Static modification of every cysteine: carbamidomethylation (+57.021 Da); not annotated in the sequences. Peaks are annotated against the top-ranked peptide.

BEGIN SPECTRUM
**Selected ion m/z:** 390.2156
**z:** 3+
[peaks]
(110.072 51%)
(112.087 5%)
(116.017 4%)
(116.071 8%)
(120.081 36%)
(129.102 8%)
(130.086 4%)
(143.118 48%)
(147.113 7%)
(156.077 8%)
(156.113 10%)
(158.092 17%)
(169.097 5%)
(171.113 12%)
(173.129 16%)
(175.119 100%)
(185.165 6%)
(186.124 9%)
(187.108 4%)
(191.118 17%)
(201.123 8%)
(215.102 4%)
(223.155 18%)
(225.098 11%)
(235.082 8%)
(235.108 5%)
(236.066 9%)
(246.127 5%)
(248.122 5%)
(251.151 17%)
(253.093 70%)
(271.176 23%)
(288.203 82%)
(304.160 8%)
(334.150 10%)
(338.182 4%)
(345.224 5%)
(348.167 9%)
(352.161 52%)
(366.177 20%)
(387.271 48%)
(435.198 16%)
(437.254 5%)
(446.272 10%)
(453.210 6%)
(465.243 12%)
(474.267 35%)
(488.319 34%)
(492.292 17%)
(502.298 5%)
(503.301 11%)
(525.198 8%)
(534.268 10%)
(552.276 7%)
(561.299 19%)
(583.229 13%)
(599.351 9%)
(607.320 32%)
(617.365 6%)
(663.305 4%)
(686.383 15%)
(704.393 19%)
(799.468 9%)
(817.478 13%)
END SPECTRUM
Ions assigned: 175.119 (y1); 288.203 (y2); 253.093 (internal DH); 352.161 (b3); 110.072 (immonium H); 387.271 (y3); 488.319 (y4); 271.176 (y2-NH3); 366.177 (internal DHI); 704.393 (y6); 223.155 (internal HI-CO); 251.151 (internal HI); 158.092 (y1-NH3); 173.129 (internal IS-CO); 686.383 (y6-H2O); 817.478 (y7); 465.243 (b4); 225.098 (internal DH-CO); 334.150 (b3-H2O); 534.268 (b5-H2O); 599.351 (y5-H2O); 799.468 (y7-H2O); 201.123 (internal IS); 552.276 (b5); 453.210 (internal DHIS); 617.365 (y5); 437.254 (a4); 112.087 (immonium R-NH3); 338.182 (internal HIS); 663.305 (b6-H2O); 187.108 (a2); 215.102 (b2)
Candidates, best first:
* VDHISETVLR: 0.99
Matched intensity: 64%
Bond coverage: 8 of 9

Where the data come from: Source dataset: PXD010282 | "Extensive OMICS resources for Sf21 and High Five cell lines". Organisms in this study: Spodoptera frugiperda and Trichoplusia ni. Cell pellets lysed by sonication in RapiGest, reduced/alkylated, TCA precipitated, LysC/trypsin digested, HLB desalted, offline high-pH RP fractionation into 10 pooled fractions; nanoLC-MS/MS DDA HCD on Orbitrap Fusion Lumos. The sample: strain: Sf21; material: cells; extract: tryptic peptides, high pH reversed-phase prefractionated; method: MaxQuant Andromeda peak list, HCD FTMS. The peptides result from digestion with trypsin. The peak lists were processed by MaxQuant, which moves fragments of known charge to their 1+ m/z.